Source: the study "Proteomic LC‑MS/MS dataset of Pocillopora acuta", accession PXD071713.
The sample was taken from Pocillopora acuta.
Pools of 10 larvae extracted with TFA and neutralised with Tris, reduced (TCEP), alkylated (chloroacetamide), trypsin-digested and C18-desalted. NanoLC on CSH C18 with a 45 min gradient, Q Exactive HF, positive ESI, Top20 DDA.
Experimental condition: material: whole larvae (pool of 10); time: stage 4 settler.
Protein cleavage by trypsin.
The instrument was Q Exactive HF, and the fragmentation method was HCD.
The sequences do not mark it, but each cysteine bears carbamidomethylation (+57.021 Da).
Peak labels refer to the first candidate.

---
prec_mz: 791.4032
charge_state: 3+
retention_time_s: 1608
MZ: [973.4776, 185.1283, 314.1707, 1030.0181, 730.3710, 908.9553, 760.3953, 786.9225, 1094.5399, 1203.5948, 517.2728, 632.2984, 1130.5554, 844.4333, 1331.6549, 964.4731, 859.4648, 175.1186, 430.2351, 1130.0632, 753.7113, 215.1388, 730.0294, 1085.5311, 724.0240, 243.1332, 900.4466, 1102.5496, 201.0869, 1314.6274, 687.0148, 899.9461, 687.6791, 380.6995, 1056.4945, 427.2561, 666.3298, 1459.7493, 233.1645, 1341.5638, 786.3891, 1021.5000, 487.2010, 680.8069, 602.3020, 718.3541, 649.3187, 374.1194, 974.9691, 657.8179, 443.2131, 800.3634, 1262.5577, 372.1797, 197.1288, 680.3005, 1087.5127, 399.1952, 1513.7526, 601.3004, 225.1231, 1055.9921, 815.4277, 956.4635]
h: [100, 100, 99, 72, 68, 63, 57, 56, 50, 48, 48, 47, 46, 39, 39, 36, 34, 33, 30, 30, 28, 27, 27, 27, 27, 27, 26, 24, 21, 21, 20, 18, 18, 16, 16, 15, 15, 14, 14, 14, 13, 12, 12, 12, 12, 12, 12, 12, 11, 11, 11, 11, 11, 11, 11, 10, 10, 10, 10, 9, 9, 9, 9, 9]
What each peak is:
  175.1186 y1 +R
  517.2728 y4 +NVE
  632.2984 y5 +D
  760.3953 y6 +K
  380.6995 y6(2+)
  859.4648 y7 +V
  430.2351 y7(2+)
  1102.5496 y9 +QD
  1203.5948 y10 +T
  602.3020 y10(2+)
  1331.6549 y11 +Q
  666.3298 y11(2+)
  1459.7493 y12 +K
  786.9225 y13(2+) +L
  844.4333 y14(2+) +D
  908.9553 y15(2+) +E
  973.4776 y16(2+) +E
  1030.0181 y17(2+) +L
  687.0148 y17(3+)
  1094.5399 y18(2+) +E
  730.0294 y18(3+)
  1130.0632 y19(2+) +A
  753.7113 y19(3+)
  185.1283 b2 +LA
  314.1707 b3 +E
  427.2561 b4 +L
  800.3634 b7 +EED
  1085.5311 y9-17
  1314.6274 y11-17
  657.8179 y11-17(2+)
  899.9461 y15-18(2+)
  900.4466 y15-17(2+)
  964.4731 y16-18(2+)
  1021.5000 y17-17(2+)
  201.0869 internal AE
  215.1388 internal EL-28
  225.1231 internal EL-18
  243.1332 internal EL
  374.1194 internal EED
  443.2131 internal AELE
  487.2010 internal LEED
  1130.5554 y19(2+) iso1
Rank 1: LAELEEDLKQTQDVKDNVER, 0.99
PTMs: none
Molecular formula: C99H166N28O39
Theoretical neutral mass: 2371.1867 Da
Backbone bonds with an ion: 16 of 19
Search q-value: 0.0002
Precursor neutral mass: 2371.188 Da
Stretches of unproven order: Q12-D13, N17-E19